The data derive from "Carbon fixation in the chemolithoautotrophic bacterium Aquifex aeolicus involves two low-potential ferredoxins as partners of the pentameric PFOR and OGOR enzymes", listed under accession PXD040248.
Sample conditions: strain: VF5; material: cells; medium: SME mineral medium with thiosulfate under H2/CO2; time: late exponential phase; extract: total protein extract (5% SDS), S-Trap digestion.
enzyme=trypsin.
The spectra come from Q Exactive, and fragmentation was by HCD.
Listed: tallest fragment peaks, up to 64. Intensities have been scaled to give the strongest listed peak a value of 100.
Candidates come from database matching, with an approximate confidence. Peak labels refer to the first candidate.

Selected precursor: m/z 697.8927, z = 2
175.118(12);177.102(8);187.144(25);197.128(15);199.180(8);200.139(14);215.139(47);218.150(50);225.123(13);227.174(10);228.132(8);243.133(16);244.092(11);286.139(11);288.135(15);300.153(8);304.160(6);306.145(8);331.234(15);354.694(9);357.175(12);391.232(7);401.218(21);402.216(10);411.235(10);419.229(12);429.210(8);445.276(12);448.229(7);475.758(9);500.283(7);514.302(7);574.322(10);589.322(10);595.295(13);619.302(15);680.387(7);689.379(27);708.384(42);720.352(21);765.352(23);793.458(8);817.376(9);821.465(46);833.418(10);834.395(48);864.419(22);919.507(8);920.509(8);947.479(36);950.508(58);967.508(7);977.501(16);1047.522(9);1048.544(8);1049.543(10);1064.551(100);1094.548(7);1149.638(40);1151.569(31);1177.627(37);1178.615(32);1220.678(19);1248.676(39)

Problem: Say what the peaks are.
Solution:
218.150: y2
331.234: y3
445.276: y4
574.322: y5
448.229: b3
595.295: b4
708.384: b5
354.694: b5(2+)
821.465: b6
411.235: b6(2+)
950.508: b7
475.758: b7(2+)
1064.551: b8
1177.627: b9
589.322: b9(2+)
1248.676: b10
200.139: y2-18
1220.678: y10-18
1047.522: b8-17
680.387: a5
1149.638: a9
689.379: parent-17(2+)
199.180: internal II-28
215.139: internal IE-28
225.123: internal IE-18
227.174: internal II
228.132: internal NL
243.133: internal IE
244.092: internal EN
357.175: internal IEN

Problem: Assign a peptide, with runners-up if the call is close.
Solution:
#1 RYQFIIENLAK - 0.99

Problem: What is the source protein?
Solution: Large ribosomal subunit protein uL3 (rplC, O66431), residues 222 to 232.

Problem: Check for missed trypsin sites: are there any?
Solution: 1 left uncut: after R1.